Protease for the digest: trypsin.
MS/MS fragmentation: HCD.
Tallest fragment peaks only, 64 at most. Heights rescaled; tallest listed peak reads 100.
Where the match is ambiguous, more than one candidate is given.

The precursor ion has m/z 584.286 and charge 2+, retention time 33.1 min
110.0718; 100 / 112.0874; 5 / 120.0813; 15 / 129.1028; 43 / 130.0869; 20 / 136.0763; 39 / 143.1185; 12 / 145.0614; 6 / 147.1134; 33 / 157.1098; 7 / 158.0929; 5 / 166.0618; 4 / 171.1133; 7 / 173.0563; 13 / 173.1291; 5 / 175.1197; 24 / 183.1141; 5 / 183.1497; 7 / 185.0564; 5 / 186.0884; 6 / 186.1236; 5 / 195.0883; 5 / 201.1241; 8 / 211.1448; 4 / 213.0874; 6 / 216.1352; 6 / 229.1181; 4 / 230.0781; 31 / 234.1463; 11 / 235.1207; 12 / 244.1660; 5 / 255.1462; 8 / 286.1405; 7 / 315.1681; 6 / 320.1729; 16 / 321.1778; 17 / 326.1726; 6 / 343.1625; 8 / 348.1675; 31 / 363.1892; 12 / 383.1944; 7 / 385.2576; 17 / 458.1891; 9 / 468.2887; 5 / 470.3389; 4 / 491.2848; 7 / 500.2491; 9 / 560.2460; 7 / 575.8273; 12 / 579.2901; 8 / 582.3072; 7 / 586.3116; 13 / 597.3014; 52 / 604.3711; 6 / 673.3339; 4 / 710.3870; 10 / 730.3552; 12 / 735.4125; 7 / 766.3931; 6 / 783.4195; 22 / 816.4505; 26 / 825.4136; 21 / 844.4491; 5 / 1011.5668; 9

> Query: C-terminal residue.
Residue: lysine (K).

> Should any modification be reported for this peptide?
No modifications to list.

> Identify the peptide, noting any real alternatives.
1. DGGLDIPHSEK - probable

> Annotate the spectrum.
110.0718 immonium H, 129.1028 y1-18, 130.0869 y1-17, 145.0614 a2, 147.1134 y1, 173.0563 b2, 230.0781 b3, 286.1405 internal GLD, 315.1681 a4, 326.1726 internal DIP, 343.1625 b4, 363.1892 y3, 458.1891 b5, 500.2491 y4, 579.2901 y5-18, 597.3014 y5, 710.3870 y6, 825.4136 y7

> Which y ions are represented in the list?
y1, y3, y4, y5, y6 and y7.

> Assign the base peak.
The signal at m/z 110.0718 is annotated immonium H: the immonium ion of histidine.

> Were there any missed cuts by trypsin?
Count: 0.